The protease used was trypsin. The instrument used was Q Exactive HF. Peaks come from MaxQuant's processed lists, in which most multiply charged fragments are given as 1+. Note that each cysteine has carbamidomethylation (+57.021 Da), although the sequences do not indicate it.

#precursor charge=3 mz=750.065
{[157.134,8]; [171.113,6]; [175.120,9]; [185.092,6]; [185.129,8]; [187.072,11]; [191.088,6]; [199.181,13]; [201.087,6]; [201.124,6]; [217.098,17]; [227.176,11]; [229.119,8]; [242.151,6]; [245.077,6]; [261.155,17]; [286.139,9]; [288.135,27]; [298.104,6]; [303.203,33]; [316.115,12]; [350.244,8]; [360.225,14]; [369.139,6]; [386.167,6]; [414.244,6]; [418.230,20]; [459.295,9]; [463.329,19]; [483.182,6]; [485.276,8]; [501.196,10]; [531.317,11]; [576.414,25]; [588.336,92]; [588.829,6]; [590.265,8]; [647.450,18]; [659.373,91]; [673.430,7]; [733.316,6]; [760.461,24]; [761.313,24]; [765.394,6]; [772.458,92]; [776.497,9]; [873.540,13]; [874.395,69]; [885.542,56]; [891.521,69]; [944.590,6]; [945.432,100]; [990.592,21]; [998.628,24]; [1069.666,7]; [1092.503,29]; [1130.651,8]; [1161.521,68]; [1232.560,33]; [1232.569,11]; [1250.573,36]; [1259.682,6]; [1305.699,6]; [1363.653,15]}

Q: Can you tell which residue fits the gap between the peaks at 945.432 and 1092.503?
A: The residue matching the gap of 147.071 is phenylalanine (F), residue mass 147.068.

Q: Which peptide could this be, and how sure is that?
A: DPSSNPYLAFSALLLAGLDGVK [98%]

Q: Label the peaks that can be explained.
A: 945.432 b9; 588.336 y6; 772.458 y8; 659.373 y7; 874.395 b8; 1161.521 b11-18; 885.542 y9; 1250.573 b12; 303.203 y3; 1232.560 b12-18; 1092.503 b10; 998.628 y10; 761.313 b7; 418.230 y4; 1363.653 b13; 199.181 int LL-28; 227.176 int LL; 531.317 y5; 501.196 b5; 286.139 int GLD; 229.119 int LD; 185.129 int LA; 157.134 int LA-28; 1069.666 y11; 171.113 int GL; 185.092 a2; 369.139 b4-18; 483.182 b5-18; 242.151 int LAG; 733.316 a7; 201.124 int LD-28; 386.167 int PSSN

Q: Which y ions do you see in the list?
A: y3, y4, y5, y6, y7, y8, y9, y10 and y11.